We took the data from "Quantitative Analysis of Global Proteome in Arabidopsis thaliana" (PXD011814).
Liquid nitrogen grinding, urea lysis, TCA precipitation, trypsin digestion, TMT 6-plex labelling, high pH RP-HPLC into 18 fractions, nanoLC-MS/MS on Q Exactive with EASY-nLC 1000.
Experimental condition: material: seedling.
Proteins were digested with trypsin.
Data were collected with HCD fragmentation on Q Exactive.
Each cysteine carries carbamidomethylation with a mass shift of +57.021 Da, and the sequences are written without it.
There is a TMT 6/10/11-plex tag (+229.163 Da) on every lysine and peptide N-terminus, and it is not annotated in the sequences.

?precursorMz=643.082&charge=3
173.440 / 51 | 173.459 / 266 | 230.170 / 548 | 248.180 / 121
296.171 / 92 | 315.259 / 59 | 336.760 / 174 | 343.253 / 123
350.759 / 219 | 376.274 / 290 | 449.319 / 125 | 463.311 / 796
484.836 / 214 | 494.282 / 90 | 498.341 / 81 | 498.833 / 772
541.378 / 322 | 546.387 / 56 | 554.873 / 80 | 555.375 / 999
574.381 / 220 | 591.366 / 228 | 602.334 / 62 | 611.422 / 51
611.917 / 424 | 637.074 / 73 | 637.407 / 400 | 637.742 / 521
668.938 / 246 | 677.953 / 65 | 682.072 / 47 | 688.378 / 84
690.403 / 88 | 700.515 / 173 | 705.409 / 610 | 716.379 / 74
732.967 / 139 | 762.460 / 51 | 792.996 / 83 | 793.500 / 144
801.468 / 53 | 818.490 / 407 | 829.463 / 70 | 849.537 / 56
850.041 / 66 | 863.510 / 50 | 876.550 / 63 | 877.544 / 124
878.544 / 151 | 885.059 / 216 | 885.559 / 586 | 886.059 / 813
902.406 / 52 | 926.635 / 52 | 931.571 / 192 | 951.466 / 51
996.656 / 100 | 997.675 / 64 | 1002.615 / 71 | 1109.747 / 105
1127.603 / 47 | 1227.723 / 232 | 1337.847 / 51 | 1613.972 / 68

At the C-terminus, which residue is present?
Lysine [K].

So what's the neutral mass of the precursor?
The calculation (m/z − 1.00728) × 3 returns 1926.224 Da.

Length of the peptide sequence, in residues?
Its length is 11 residues.

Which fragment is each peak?
y1 (376.274), y2 (463.311), y3 (591.366), y4 (705.409), y5 (818.490), y6 (931.571), y7 (1002.615), y9 (1227.723), y10^2+ (792.996), b1 (343.253), b2 (700.515), b2^2+ (350.759), b5 (996.656), b5^2+ (498.833), b6 (1109.747), b6^2+ (555.375), b7^2+ (611.917), b8^2+ (668.938), b9^2+ (732.967), y4-17 (688.378), y5-17 (801.468), a1 (315.259), precursor-18^3+ (637.074), precursor-17^3+ (637.407), intact tag (230.170), precursor-17^3+ M+1 (637.742), y10^2+ M+1 (793.500)

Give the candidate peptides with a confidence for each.
#1 IKPQALLNQSK - secure

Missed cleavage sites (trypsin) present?
None present.